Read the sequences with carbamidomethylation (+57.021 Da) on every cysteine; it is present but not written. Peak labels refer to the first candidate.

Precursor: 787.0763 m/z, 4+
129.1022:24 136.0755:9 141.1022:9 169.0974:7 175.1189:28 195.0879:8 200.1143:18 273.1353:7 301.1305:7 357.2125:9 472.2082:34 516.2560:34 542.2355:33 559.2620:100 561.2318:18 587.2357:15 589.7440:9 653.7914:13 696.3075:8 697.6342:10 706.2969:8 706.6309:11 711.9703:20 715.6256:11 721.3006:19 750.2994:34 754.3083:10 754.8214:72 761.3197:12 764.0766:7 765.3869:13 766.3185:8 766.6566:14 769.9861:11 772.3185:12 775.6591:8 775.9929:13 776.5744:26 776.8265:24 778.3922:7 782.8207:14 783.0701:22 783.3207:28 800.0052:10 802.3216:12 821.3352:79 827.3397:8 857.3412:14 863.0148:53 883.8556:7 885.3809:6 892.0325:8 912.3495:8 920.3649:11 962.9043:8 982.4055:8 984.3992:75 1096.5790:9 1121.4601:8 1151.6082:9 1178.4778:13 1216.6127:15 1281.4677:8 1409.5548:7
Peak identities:
immonium Y 136.0755
y1 175.1189
internal GH 195.0879
b1 200.1143
internal HY-CO 273.1353
internal HY 301.1305
y3 472.2082
b4-NH3 542.2355
b4 559.2620
y8++ 561.2318
y4 587.2357
y9++ 589.7440
y10++ 653.7914
b17+++ 721.3006
y5 750.2994
y17+++ 754.3083
b18+++ 775.6591
b18+++ M+1 775.9929
parent-NH3++++ 782.8207
parent-NH3++++ M+1 783.0701
parent-NH3++++ M+2 783.3207
y6 821.3352
y20+++ 863.0148
b7 885.3809
b21+++ 892.0325
b14++ 920.3649
y7 984.3992
y8 1121.4601
y9 1178.4778
Putative peptide: (carb)-RPFDPNDRCYECGEKGHYAYDCHR 0.99
Calculated mass: 3144.2774 Da
Mass error: -0.4 ppm
Matched intensity: 59%
Bond coverage: 12 of 23
Measured neutral mass: 3144.276 Da

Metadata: Derived from Homo sapiens. Recorded for this sample: clinical group: histologically normal; time: adult; material: natural killer cells; extract: basic reversed-phase peptide fractionation; method: basic reversed-phase fractionation, LTQ Orbitrap Elite; fraction: 21. For digestion, trypsin was used. Fragmentation type: HCD.